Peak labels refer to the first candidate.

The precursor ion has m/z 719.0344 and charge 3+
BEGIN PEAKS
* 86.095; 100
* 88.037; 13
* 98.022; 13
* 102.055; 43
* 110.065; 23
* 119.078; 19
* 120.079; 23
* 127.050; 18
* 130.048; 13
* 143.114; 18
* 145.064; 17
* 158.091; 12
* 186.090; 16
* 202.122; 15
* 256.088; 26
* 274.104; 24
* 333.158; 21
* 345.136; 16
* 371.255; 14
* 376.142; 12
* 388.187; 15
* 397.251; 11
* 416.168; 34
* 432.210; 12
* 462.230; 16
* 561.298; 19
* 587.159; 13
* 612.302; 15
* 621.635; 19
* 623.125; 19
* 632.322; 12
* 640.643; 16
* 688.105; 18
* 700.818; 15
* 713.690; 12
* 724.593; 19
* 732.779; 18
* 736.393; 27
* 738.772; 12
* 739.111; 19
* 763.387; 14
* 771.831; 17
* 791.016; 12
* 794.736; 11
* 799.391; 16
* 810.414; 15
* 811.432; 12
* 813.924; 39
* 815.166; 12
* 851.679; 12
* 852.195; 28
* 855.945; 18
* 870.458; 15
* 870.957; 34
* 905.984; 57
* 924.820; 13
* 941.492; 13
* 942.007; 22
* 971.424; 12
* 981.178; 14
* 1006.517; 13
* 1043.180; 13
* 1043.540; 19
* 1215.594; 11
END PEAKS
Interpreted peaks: 397.251 y3, 810.414 y6, 763.387 y13++, 813.924 y14++, 870.458 y15++, 905.984 y16++, 941.492 y17++, 145.064 b2, 274.104 b3, 345.136 b4, 416.168 b5, 127.050 b2-H2O, 256.088 b3-H2O, 612.302 b7-H2O, 86.095 imm(L/I), 102.055 imm(E), 120.079 imm(F)
Candidates, best first:
1) GSEAALTAIEMASLFEHHLK	0.90
PTMs: none
Theoretical neutral mass: 2154.0779 Da
Share of listed intensity explained: 39%
Backbone bonds with an ion: 8 of 19
Source protein: 6,7-dimethyl-8-ribityllumazine synthase, chloroplastic (L484_013818, W9SAX0)
Residues the ladder does not order: G1-S2, A8-L14, F15-H17, H18-K20

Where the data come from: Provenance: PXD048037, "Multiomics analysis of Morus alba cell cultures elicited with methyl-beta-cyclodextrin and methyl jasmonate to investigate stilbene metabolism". Species sampled: Morus alba. Sample conditions: material: suspension culture cells; extract: total protein, phenol extraction, tryptic digest; treatment: control (unelicited); time: 24 h. Proteins were subjected to digestion with trypsin. The instrument was 6550 iFunnel Q-TOF LC/MS, and the fragmentation method was CID.